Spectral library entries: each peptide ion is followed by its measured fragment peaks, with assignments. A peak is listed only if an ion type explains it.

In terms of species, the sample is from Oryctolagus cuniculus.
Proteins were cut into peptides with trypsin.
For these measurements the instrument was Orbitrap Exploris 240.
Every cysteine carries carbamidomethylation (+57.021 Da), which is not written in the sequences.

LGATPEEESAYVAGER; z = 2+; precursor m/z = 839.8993
129.066	3	internal-GA
136.076	5	imm Y
143.118	4	a2
145.098	5	internal-AT-CO
155.082	3	internal-AT-H2O
171.113	30	b2
173.092	7	internal-AT
175.119	20	y1
199.108	12	internal-TP
212.102	6	internal-GAT-H2O
227.103	18	internal-PE
230.114	9	internal-GAT
242.150	25	b3
315.203	4	a4
325.189	9	b4-H2O
343.199	8	b4
356.145	12	internal-PEE
361.183	7	y3
415.197	2	y4-NH3
432.221	12	y4
485.190	6	internal-PEEE
531.288	7	y5
659.794	6	y12-H2O 2+
668.807	17	y12 2+
694.351	14	y6
710.319	4	y13-H2O 2+
765.391	12	y7
831.390	3	p-NH3 2+
852.422	29	y8
963.460	2	y9-H2O
981.467	23	y9
1092.495	4	y10-H2O
1110.509	29	y10
1239.546	21	y11
1336.605	100	y12
1437.651	3	y13
Estimated probability: 99%

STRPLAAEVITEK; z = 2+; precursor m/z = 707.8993
112.087	13	imm R-NH3
115.086	7	internal-AA-CO
129.102	60	y1-H2O
130.086	32	y1-NH3
143.081	5	internal-AA
147.113	56	y1
189.086	6	b2
197.127	10	internal-IT-H2O
203.102	9	internal-TE-CO
215.138	7	internal-IT
231.096	6	internal-TE
258.145	26	y2-H2O
276.155	20	y2
345.188	16	b3
377.203	40	y3
413.724	14	b8 2+
463.255	8	b9 2+
490.283	8	y4
570.320	6	b11 2+
697.398	15	b7
798.445	9	a8
826.442	100	b8
897.509	21	a9
925.513	78	b9
1010.602	36	a10
1038.593	42	b10
1070.619	9	y10
1122.621	7	b11-NH3
1139.633	15	b11
1240.688	15	a12
1268.681	22	b12
Estimated probability: 99%

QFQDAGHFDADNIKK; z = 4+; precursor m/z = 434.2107
110.071	47	imm H
120.081	100	imm F
129.102	66	y1-H2O
130.086	19	y1-NH3
147.113	25	y1
159.076	8	internal-DA-CO
167.094	5	internal-GH-CO
187.071	4	internal-DA
195.088	9	internal-GH
258.123	7	b2-H2O
259.106	7	b2-NH3
266.124	4	internal-AGH
275.208	14	y2
383.668	5	b7-H2O 2+
386.184	3	b3-H2O
388.292	6	y3
457.185	5	internal-GHFD
501.209	9	b4-H2O
502.336	5	y4
514.715	12	b9-H2O 2+
544.279	4	y9 2+
607.747	4	b11-H2O 2+
617.362	5	y5
629.269	8	b6-H2O
688.399	5	y6
803.427	6	y7
950.499	5	y8
Estimated probability: 99%

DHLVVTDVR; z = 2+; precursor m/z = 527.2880
110.071	57	imm H
158.093	11	y1-NH3
175.119	50	y1
225.099	23	a2
235.083	12	b2-H2O
253.093	100	b2
274.188	84	y2
366.176	37	b3
589.332	19	y5
688.399	50	y6
801.490	41	y7
Estimated probability: 99%

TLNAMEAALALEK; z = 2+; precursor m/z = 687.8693
129.102	17	y1-H2O
130.086	7	y1-NH3
147.113	13	y1
187.144	100	a2
197.128	11	b2-H2O
215.139	26	b2
258.143	6	y2-H2O
276.157	6	y2
329.182	13	b3
389.240	9	y3
400.220	7	b4
460.278	14	y4
573.363	8	y5
644.400	9	y6
715.437	16	y7
844.479	20	y8
975.519	16	y9
1046.559	8	y10
1160.599	13	y11
Estimated probability: 99%